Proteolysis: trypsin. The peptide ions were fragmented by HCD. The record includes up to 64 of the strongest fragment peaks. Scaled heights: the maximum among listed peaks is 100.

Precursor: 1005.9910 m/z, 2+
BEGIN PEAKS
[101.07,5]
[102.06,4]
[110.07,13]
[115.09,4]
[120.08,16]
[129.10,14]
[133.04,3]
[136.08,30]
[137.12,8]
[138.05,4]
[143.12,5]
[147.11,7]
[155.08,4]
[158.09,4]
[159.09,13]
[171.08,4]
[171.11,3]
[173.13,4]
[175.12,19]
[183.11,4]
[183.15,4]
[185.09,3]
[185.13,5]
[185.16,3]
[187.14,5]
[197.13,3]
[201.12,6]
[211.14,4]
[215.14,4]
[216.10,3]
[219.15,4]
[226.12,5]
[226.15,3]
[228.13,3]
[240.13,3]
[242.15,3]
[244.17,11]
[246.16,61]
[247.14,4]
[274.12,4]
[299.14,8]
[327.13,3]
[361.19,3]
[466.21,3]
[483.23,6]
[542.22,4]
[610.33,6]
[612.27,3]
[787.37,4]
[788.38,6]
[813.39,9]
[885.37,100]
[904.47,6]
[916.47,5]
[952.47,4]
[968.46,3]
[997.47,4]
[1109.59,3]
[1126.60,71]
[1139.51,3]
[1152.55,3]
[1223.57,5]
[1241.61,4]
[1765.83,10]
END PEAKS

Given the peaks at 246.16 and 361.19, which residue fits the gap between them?
Here the gap is 115.03, a match for aspartate (D) with its residue mass of 115.03.

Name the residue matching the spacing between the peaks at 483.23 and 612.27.
The spacing comes out at 129.04. That corresponds to glutamate (E), residue mass 129.04.

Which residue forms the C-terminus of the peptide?
Residue: arginine (R).

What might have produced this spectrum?
YYRESADPLGAWLQDAR - 99%

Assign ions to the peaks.
101.07  imm Q
102.06  imm E
136.08  imm Y
143.12  int LG-CO
158.09  y1-NH3
159.09  imm W
171.11  int LG
175.12  y1
183.15  int PL-CO
211.14  int PL
242.15  int LQ
246.16  y2
299.14  a2
327.13  b2
361.19  y3
466.21  b3-NH3
483.23  b3
612.27  b4
885.37  b7
916.47  y8
997.47  precursor-NH3++
1109.59  y10-NH3
1126.60  y10
1152.55  b10
1223.57  b11
1765.83  b15

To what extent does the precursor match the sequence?
The error is +3.9 ppm, given a calculated m/z of 1005.9870.

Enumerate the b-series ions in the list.
b2, b3, b4, b7, b10, b11 and b15.

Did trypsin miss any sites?
Missed sites: 1, after R3.